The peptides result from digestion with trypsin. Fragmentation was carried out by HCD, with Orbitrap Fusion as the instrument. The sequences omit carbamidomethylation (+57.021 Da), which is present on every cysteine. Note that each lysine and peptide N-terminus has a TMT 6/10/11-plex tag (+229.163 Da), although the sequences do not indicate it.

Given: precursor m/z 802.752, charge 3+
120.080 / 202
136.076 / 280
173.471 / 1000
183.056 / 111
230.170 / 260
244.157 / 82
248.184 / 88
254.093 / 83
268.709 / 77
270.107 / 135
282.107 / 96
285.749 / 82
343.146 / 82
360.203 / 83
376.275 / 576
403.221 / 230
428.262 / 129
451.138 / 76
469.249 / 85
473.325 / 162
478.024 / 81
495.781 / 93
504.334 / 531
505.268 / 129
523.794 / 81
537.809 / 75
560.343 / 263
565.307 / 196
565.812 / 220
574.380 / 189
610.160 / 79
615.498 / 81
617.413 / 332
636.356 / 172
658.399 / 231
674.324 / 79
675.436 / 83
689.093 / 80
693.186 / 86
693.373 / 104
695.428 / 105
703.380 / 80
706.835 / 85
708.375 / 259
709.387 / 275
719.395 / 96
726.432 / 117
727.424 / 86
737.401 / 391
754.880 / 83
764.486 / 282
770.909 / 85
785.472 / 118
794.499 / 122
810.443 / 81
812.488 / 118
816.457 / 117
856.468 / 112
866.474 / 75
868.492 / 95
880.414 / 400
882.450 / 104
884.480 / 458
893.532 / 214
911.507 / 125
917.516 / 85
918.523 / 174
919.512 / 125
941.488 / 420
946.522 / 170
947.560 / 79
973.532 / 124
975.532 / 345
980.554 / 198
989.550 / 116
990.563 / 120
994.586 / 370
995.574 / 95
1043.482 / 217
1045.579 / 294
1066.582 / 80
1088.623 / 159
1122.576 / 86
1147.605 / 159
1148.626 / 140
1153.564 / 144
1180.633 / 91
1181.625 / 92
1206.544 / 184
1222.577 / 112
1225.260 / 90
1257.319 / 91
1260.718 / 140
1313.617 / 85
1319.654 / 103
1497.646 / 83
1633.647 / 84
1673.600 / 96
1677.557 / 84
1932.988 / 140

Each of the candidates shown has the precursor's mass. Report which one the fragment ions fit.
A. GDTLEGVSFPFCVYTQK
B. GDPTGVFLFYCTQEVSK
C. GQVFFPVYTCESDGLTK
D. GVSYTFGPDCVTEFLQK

(D)
Per candidate, the matched b and y ions number 2 for A, 1 for B, 1 for C and 12 for D.

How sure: very high
Ions assigned:
- y1, 376.28
- y2, 504.33
- b6, 884.48
- b7, 941.49
- b5, 737.40
- y6, 994.59
- y3, 617.41
- y4, 764.49
- imm Y, 136.08
- cleaved tag, 230.17
- y5, 893.53
- imm F, 120.08
- b4, 636.36
- b9, 1153.56
- GPD internal, 270.11
- b5-H2O, 719.40
- b10, 1313.62
- y2-NH3++, 244.16
- b6-H2O, 866.47